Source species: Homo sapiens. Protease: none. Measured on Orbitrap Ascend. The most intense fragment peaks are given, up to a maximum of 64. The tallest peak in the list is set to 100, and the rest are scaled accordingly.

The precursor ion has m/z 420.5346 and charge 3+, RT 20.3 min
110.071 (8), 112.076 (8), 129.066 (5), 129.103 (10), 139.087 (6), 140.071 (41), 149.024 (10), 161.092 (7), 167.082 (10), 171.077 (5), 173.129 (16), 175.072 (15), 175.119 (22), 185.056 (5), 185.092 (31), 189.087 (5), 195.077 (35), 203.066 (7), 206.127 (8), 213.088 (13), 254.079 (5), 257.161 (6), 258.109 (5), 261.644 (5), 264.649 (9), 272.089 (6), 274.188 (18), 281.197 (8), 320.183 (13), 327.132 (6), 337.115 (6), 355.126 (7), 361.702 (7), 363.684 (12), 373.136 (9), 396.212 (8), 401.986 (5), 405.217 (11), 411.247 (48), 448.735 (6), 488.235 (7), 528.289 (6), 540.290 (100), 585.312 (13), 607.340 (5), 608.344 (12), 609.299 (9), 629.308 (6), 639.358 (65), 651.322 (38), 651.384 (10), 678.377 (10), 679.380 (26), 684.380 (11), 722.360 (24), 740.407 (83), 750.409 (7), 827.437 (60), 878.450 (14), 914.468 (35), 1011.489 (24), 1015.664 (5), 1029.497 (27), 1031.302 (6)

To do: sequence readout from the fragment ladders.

Precursor m/z 420.5346 at 3+ works out to 1258.582 Da neutral mass.

y series, C-terminal end first, starting from the mass of water plus a proton (19.018):
y1 175.119: +156.101 = R
y2 274.188: +99.069 = V
y3 411.247: +137.059 = H
y4 540.290: +129.043 = E
y5 639.358: +99.068 = V
y6 740.407: +101.049 = T
y7 827.437: +87.030 = S
y8 914.468: +87.031 = S
y9 1029.497: +115.029 = D
Gap between the last y ion and the whole peptide (MH+): 230.09 = possibly E + T, or M + V (order not shown)

From these steps alone: <gap 230.09>DSSTVEHVR.

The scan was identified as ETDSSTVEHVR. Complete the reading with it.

230.09 = ET (calculated 230.090)
Total: 1258.579 Da calculated, 1258.582 Da from the precursor.

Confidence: secure, 99%
What each peak is:
110.071: imm. H
161.092: int(ST-CO)
171.077: int(ST-H2O)
175.072: int(SS)
175.119: y1
185.056: int(DS-H2O)
189.087: int(ST)
203.066: int(DS)
206.127: y3^2
213.088: b2-H2O
257.161: y2-NH3
261.644: y4-H2O^2
274.188: y2
320.183: y5^2
361.702: y6-H2O^2
405.217: y7-H2O^2
411.247: y3
448.735: y8-H2O^2
540.290: y4
639.358: y5
740.407: y6
827.437: y7
914.468: y8
1011.489: y9-H2O
1029.497: y9